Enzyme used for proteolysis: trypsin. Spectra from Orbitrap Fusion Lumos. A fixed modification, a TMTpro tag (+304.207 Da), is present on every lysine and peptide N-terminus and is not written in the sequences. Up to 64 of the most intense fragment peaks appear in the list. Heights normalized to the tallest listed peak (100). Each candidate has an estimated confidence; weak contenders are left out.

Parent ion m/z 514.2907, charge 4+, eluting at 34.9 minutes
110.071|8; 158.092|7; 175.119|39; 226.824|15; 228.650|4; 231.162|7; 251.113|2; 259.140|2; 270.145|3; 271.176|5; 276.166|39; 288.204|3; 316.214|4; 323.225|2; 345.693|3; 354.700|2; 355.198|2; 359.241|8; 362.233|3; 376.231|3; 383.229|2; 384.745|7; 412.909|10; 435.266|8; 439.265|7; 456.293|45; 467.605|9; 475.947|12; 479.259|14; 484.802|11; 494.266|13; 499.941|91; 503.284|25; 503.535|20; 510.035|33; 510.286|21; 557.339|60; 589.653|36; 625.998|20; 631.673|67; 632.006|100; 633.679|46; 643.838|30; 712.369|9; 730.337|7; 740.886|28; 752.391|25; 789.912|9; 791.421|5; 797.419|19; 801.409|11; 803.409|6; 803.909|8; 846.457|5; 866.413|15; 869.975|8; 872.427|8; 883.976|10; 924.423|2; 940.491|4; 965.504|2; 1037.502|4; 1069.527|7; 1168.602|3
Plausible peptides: {"RIGHTVEREDTPAIR": "99%"}
Modified residues: only the fixed ones
Elemental formula: C81[13C]7H149N27[15N]2O27
Calculated monoisotopic mass: 2053.1353 Da
Error: -0.8 ppm
Matched intensity: 53%
Bonds covered: 13 of 14
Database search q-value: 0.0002
Measured neutral mass: 2053.134 Da
Residues the ladder does not order: E9-D10
Fragment annotation: 175.119 (y1), 288.204 (y2), 359.241 (y3), 456.293 (y4), 228.650 (y4^2+), 557.339 (y5), 801.409 (y7), 479.259 (y8^2+), 643.838 (y11^2+), 712.369 (y12^2+), 740.886 (y13^2+), 797.419 (y14^2+), 231.162 (b1^2+), 316.214 (b3^2+), 384.745 (b4^2+), 435.266 (b5^2+), 484.802 (b6^2+), 499.941 (b10^3+), 883.976 (b13^2+), 589.653 (b13^3+), 158.092 (y1-NH3), 271.176 (y2-NH3), 439.265 (y4-NH3), 940.491 (y8-NH3), 1069.527 (y9-NH3), 1168.602 (y10-NH3), 376.231 (b4-NH3^2+), 791.421 (b11-NH3^2+), 510.035 (prec-NH3^4+), 270.145 (internal TPA), 383.229 (internal TPAI), 110.071 (imm H), 510.286 (prec-NH3^4+ M+1)